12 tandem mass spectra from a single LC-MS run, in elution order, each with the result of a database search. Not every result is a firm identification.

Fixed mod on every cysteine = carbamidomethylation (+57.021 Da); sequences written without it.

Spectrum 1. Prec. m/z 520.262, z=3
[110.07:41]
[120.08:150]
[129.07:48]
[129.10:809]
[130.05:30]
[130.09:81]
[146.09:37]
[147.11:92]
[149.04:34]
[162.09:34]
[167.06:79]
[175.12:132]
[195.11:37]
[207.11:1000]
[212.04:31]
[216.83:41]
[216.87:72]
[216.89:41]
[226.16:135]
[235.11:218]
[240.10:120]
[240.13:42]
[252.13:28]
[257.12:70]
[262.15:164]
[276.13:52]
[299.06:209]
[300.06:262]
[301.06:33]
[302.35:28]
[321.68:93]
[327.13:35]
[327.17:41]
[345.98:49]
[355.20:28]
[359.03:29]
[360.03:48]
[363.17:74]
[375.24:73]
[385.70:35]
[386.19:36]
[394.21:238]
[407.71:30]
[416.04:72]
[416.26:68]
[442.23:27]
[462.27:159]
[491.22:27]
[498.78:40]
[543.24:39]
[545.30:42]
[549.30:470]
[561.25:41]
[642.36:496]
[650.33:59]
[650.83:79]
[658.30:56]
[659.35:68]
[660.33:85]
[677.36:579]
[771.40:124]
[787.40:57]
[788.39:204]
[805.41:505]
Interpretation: unknown

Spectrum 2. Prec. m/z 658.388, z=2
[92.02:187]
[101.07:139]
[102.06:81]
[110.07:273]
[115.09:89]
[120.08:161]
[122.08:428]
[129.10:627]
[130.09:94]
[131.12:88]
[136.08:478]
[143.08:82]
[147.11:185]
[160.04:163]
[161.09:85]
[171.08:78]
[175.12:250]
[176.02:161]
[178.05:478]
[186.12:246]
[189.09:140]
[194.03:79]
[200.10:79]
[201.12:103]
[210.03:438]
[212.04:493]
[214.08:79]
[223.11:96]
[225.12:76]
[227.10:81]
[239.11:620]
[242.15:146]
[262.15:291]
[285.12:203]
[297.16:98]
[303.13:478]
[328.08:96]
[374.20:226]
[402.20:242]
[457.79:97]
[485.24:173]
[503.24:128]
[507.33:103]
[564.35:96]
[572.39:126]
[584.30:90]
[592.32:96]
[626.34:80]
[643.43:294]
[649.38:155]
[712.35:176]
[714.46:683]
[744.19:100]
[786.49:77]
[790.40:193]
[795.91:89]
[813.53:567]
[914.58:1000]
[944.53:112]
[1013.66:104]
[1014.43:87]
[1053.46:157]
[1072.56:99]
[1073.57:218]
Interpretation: STNVTVAAAR(me2)GIK
Confidence in the match: 0.85
Matched peaks:
mz,ion
129.10,y1-H2O
130.09,y1-NH3
147.11,y1
161.09,a2
171.08,b2-H2O
189.09,b2
242.15,VAA internal
285.12,b3-H2O
303.13,b3
374.20,a4
402.20,b4
457.79,y9²⁺
485.24,b5-H2O
503.24,b5
507.33,y10²⁺
564.35,y11²⁺
572.39,y5
584.30,b6-H2O
643.43,y6
649.38,parent-H2O²⁺
714.46,y7
813.53,y8
914.58,y9
1013.66,y10

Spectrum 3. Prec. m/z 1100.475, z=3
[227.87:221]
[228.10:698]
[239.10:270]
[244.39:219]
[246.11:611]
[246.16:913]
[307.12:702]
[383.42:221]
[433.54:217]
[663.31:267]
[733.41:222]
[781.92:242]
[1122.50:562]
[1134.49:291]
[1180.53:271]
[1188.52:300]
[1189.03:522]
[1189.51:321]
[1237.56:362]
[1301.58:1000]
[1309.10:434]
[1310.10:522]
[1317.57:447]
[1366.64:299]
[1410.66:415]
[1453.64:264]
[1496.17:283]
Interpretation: SSAM(ox)SSDGSLAENGVMAEEKPAPQMNGSTGDAR with an M+1 precursor
Confidence in the match: 0.80
Matched peaks:
mz,ion
228.10,b3-H2O
246.11,b3
246.16,y2
663.31,y7
1180.53,y23²⁺
1301.58,y13
1309.10,y26²⁺
1366.64,y27²⁺
1453.64,y29²⁺

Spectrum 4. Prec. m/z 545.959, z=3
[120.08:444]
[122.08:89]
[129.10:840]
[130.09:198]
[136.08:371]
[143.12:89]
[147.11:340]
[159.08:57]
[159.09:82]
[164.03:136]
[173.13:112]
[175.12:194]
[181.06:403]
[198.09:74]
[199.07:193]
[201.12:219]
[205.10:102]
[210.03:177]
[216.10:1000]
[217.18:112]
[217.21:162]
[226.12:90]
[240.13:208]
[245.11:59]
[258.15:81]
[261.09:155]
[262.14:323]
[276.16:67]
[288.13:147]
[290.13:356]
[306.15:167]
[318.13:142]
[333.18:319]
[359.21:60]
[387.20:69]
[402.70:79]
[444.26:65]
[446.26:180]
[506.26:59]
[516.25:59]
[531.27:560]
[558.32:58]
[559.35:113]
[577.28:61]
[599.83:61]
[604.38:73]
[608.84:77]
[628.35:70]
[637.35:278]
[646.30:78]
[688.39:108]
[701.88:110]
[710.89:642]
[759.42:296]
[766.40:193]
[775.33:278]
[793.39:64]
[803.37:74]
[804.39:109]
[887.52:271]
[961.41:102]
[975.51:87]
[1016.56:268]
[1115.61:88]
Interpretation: SQFGTVEKAEIIADK
Confidence in the match: 0.99
Matched peaks:
mz,ion
120.08,imm(F)
129.10,y1-H2O
130.09,y1-NH3
147.11,y1
159.08,GT internal
173.13,TV-CO internal
198.09,b2-H2O
199.07,b2-NH3
201.12,TV internal
205.10,FG internal
216.10,b2
240.13,EK-H2O internal
245.11,y2-NH3
258.15,EK internal
262.14,y2
288.13,FGT-H2O internal
306.15,FGT internal
333.18,y3
444.26,y8²⁺
446.26,y4
558.32,y10²⁺
559.35,y5
608.84,y11²⁺
628.35,y12-H2O²⁺
637.35,y12²⁺
688.39,y6
701.88,y13-H2O²⁺
710.89,y13²⁺
759.42,y7
766.40,y14-NH3²⁺
887.52,y8
1016.56,y9

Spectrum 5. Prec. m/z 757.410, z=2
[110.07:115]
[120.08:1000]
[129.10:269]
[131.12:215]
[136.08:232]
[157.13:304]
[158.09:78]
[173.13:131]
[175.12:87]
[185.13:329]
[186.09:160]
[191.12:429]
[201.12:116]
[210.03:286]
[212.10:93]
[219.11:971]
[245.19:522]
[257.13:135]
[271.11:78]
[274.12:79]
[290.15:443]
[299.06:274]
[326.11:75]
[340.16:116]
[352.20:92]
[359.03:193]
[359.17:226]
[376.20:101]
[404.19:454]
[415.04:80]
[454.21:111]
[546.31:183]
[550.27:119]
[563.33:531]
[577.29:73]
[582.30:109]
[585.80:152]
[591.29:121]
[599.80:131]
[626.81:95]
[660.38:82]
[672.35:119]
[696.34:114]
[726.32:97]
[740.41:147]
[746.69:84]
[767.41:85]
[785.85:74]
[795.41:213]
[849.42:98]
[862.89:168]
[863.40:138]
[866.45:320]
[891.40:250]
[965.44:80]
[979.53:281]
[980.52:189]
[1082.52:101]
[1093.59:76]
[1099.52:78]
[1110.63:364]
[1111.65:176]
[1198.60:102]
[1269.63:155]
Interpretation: FAANPNQNKNVALL
Confidence in the match: 0.80
Matched peaks:
mz,ion
120.08,imm(F)
157.13,AL-CO internal
158.09,AN-CO internal
185.13,AL internal
186.09,AN internal
191.12,a2
212.10,NP internal
219.11,b2
245.19,y2
257.13,AAN internal
290.15,b3
340.16,PNQ internal
376.20,a4
404.19,b4
454.21,NPNQ internal
550.27,b10²⁺
591.29,b11-NH3²⁺
599.80,b11²⁺
626.81,b12-NH3²⁺
696.34,PNQNKN internal
726.32,b7-NH3
1093.59,y10-NH3
1099.52,b10
1110.63,y10
1198.60,b11
1269.63,b12

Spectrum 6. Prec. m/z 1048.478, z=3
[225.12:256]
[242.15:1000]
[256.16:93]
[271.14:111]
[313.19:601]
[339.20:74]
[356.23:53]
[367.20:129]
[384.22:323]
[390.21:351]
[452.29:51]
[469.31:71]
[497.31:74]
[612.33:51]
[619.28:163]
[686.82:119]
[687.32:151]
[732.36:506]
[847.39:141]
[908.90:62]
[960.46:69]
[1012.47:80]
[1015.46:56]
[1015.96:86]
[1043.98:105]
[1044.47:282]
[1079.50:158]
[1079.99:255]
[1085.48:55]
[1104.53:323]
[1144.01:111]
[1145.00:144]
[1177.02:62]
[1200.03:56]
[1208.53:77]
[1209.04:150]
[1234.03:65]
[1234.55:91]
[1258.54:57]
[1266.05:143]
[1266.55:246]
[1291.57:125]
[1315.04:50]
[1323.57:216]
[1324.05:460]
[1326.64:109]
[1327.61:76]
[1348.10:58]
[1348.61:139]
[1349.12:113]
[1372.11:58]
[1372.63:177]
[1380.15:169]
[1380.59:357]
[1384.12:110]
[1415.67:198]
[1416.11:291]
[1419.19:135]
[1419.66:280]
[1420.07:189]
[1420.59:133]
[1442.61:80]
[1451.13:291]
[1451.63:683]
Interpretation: LQAALDDEEAGGRPAM(ox)EPGN(deam)GSLDLGGDSAGR
Confidence in the match: 0.35
Matched peaks:
mz,ion
225.12,b2-NH3
242.15,b2
256.16,AAL internal
271.14,QAA internal
313.19,b3
356.23,a4
367.20,b4-NH3
384.22,b4
390.21,y4
469.31,a5
497.31,b5
612.33,b6
619.28,y7
687.32,y15²⁺
732.36,y8
847.39,y9
960.46,y10
1012.47,y22-CH4SO²⁺
1015.96,y21²⁺
1044.47,y22²⁺
1079.99,y23²⁺
1104.53,y12
1200.03,y25-H2O²⁺
1209.04,y25²⁺
1234.55,y26-CH4SO²⁺
1266.55,y26²⁺
1291.57,b26²⁺
1315.04,y27-H2O²⁺
1324.05,y27²⁺
1326.64,b13
1348.61,y28-CH4SO²⁺
1372.11,y28-NH3²⁺
1380.59,y28²⁺
1384.12,y29-CH4SO²⁺
1416.11,y29²⁺
1442.61,y30-H2O²⁺
1451.63,y30²⁺

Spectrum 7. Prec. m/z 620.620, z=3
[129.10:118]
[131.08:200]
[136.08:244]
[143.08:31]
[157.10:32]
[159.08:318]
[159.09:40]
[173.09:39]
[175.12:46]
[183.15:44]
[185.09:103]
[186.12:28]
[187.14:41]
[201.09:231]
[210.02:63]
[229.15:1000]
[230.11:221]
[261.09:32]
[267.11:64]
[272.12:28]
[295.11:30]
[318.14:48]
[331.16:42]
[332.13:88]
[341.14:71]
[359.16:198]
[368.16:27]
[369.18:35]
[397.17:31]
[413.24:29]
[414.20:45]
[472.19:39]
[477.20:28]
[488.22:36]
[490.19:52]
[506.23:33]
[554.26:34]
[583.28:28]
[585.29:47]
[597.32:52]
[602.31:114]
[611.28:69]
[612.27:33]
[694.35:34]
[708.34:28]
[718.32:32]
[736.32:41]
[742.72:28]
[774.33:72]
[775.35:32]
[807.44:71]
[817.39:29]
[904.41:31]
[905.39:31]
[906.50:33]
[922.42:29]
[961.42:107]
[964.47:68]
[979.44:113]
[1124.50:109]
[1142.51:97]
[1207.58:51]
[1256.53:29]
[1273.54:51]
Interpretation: SAAEMYGSVTEHPSPSPL
Confidence in the match: 0.99
Matched peaks:
mz,ion
131.08,a2
136.08,imm(Y)
143.08,AA internal
157.10,PS-CO internal
159.08,b2
173.09,AE-CO internal
185.09,PS internal
201.09,AE internal
229.15,y2
230.11,b3
261.09,EM internal
267.11,MY-CO internal
272.12,AAE internal
295.11,MY internal
331.16,a4
332.13,AEM internal
341.14,b4-H2O
359.16,b4
368.16,TEH internal
369.18,PSPS internal
413.24,y4
472.19,b5-H2O
490.19,b5
597.32,y6
964.47,y9
1207.58,y12

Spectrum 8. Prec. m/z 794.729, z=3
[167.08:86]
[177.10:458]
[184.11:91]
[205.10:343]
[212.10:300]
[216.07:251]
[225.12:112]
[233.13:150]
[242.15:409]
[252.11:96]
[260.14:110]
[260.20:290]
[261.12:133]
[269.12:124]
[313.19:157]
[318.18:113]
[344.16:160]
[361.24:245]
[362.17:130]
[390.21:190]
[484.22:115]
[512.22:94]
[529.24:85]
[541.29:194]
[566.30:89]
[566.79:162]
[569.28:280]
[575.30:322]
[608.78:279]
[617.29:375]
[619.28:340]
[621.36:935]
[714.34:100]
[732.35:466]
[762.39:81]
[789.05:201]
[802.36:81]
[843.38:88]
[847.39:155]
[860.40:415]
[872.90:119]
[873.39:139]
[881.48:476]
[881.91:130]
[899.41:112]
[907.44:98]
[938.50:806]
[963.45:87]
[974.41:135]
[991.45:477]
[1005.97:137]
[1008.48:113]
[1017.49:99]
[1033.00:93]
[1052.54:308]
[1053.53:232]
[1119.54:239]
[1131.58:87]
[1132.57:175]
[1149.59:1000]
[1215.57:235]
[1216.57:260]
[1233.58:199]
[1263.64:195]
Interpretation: GFLNHYQMKNPNGPYPYTLK
Confidence in the match: 0.99
Matched peaks:
mz,ion
177.10,a2
184.11,NP-CO internal
205.10,b2
212.10,NP internal
233.13,PY-CO internal
252.11,NH internal
260.14,MK internal
260.20,y2
261.12,PY internal
269.12,PNG internal
318.18,b3
344.16,PYT-H2O internal
361.24,y3
362.17,PYT internal
529.24,PNGPY internal
541.29,a5
566.30,y10-H2O²⁺
566.79,y10-NH3²⁺
569.28,b5
575.30,y10²⁺
608.78,b10-NH3²⁺
617.29,b10²⁺
621.36,y5
714.34,b6-H2O
732.35,b6
789.05,parent-NH3³⁺
843.38,b7-NH3
860.40,b7
872.90,b15-NH3²⁺
881.48,y7
938.50,y8
963.45,a8
974.41,b8-NH3
991.45,b8
1033.00,y17²⁺
1052.54,y9
1119.54,b9
1131.58,y10-H2O
1132.57,y10-NH3
1149.59,y10
1215.57,b10-H2O
1216.57,b10-H2O isotope
1233.58,b10
1263.64,y11

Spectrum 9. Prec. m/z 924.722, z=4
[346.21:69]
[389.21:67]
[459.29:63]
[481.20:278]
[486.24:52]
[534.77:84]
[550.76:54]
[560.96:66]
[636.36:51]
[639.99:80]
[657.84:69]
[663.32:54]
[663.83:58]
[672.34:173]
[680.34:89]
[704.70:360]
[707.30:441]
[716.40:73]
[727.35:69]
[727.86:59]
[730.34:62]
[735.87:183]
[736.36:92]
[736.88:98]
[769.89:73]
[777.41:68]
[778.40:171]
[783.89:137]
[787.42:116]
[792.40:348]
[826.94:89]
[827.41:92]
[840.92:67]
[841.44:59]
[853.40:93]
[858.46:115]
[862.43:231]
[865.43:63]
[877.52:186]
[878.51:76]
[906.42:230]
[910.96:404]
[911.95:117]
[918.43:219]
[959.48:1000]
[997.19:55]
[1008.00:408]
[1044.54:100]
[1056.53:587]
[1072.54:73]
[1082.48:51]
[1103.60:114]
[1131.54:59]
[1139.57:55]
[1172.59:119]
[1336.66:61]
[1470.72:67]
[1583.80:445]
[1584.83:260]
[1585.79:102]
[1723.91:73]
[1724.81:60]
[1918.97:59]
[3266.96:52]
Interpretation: unidentified

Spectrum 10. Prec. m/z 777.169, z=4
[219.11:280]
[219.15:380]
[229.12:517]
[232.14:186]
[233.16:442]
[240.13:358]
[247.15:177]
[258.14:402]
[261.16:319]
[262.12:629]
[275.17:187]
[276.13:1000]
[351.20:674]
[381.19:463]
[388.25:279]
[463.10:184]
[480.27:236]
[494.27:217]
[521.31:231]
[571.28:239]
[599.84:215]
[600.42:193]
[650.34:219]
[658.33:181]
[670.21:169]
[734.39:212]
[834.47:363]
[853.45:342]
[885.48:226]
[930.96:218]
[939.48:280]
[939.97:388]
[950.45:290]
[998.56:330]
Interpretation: VEADRPGKLFIGGLNTETNEKALEAVFGK with an M+2 precursor
Confidence in the match: 0.85
Matched peaks:
mz,ion
229.12,b2
261.16,y5²⁺
351.20,y3
521.31,y5
571.28,b5
650.34,y6
834.47,y8
853.45,b8
885.48,b25³⁺
930.96,y18-NH3²⁺
939.48,y18²⁺

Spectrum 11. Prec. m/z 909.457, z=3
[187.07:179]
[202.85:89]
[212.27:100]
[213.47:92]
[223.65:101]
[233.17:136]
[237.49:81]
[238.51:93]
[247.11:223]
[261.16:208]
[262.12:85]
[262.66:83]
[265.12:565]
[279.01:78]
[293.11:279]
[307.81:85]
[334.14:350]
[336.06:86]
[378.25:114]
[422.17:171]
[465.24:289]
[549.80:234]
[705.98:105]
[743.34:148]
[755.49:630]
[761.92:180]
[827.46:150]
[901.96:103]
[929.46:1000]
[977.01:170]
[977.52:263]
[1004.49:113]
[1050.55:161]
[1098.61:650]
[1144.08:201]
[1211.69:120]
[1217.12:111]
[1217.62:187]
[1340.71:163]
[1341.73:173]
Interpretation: EYFGEFGEIEAIELPMDPKLNKR with an M+1 precursor
Confidence in the match: 0.90
Matched peaks:
mz,ion
187.07,GE internal
265.12,a2
293.11,b2
334.14,FGE internal
378.25,y6²⁺
422.17,b3-H2O
549.80,y9²⁺
755.49,y6
827.46,y14²⁺
977.01,y17²⁺
977.52,y17²⁺ isotope
1050.55,y18²⁺
1098.61,y9
1211.69,y10
1217.12,y21²⁺
1217.62,y21²⁺ isotope

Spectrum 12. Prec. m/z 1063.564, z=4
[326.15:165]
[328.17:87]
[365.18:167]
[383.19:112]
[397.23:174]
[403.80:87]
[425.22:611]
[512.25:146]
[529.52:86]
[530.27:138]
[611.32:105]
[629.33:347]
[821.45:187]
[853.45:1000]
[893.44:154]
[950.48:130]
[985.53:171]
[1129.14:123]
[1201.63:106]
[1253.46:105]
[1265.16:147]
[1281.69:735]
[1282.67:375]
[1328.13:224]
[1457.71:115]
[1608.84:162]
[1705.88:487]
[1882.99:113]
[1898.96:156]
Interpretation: QSILEGVNM(ox)NHPPPSALLPSPTFVPPMVPSLYPVSLYSR with an M+3 precursor
Confidence in the match: 0.35
Also possible: QSILEGVNMNHPPPSALLP(ox)SPTFVPPMVPSLYPVSLYSR with an M+3 precursor (0.05); QSILEGVNMNHPPPSALLPSP(ox)TFVPPMVPSLYPVSLYSR with an M+3 precursor (0.05)
The fragments leave the site open.
Matched peaks, assuming the first:
mz,ion
326.15,PPM internal
328.17,PMV internal
383.19,PSPT internal
425.22,y3
629.33,PSPTFV internal
821.45,y7
853.45,y15²⁺
1281.69,y11
1608.84,y14
1705.88,y15

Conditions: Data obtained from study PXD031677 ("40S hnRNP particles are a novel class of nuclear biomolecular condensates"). Organism of origin: Homo sapiens. The study purifies native 40S hnRNP particles from human cells and defines their protein composition by label-free quantitative mass spectrometry. It also analyses the hnRNP C-3xFLAG interactome by immunoprecipitation with and without RNase A treatment. Protein digestion was performed with trypsin.